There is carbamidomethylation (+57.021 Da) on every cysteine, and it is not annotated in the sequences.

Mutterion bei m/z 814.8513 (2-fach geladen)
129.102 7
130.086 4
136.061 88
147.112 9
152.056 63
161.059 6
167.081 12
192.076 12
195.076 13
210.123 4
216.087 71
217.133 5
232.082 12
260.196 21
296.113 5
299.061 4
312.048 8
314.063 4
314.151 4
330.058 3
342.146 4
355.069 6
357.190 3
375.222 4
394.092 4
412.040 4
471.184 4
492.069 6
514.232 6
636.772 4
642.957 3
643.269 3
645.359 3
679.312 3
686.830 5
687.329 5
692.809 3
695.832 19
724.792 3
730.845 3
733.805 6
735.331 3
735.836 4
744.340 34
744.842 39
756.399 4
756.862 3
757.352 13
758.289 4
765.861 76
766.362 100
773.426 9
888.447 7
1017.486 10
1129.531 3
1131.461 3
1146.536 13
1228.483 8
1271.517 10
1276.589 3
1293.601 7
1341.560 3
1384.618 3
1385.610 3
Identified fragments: 129.102 (y1-H2O), 130.086 (y1-NH3), 147.112 (y1), 260.196 (y2), 375.222 (y3), 514.232 (b5-H3PO4), 643.269 (b6-H3PO4), 645.359 (y5), 686.830 (y11-H2O++), 687.329 (y11-H2O++ M+1), 692.809 (b12-H3PO4++), 695.832 (y11++), 756.399 (y6-NH3), 758.289 (b7-H3PO4), 765.861 (prec-H3PO4++), 766.362 (prec-H3PO4++ M+1), 773.426 (y6), 888.447 (y7), 1017.486 (y8), 1146.536 (y9), 1271.517 (b11-H3PO4), 1276.589 (y10-NH3), 1293.601 (y10), 1384.618 (b12-H3PO4), 1385.610 (b12-H3PO4 M+1)
Assignment: AS[+79.9663]PFEEDQNRDLK - near certain
Modified residues: phosphorylation on S2; Theoretical neutral mass: 1627.6879 Da; Explained intensity: 41%; Precursor neutral mass: 1627.688 Da; Order not fixed by the main ion series: A1-S2, N9-R10

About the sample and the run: Material from Homo sapiens was analysed. Spectra were acquired on Orbitrap Fusion.